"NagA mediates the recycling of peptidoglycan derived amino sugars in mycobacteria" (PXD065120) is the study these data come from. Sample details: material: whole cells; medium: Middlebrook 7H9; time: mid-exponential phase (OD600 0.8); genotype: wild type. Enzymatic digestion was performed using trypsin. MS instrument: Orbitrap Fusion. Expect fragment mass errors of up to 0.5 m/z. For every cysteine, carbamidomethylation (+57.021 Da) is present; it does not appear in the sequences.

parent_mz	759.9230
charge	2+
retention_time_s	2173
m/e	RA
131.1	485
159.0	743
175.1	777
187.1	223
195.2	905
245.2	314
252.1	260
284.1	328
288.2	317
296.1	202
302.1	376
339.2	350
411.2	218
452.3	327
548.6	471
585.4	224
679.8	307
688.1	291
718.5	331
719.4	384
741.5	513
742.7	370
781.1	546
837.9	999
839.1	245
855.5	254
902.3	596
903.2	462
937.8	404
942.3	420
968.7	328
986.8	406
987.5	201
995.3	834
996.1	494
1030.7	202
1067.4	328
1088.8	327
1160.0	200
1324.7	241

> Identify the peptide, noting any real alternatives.
1. GHGSIVNITTLAAHK (high)

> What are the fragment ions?
y_2 +HK = 284.1 | y_7 = 741.5 | y_9 +NI = 968.7 | y_10 +V = 1067.4 | y_13 +GSI = 1324.7 | b_2 +GH = 195.2 | b_3 +G = 252.1 | b_4 +S = 339.2 | b_5 +I = 452.3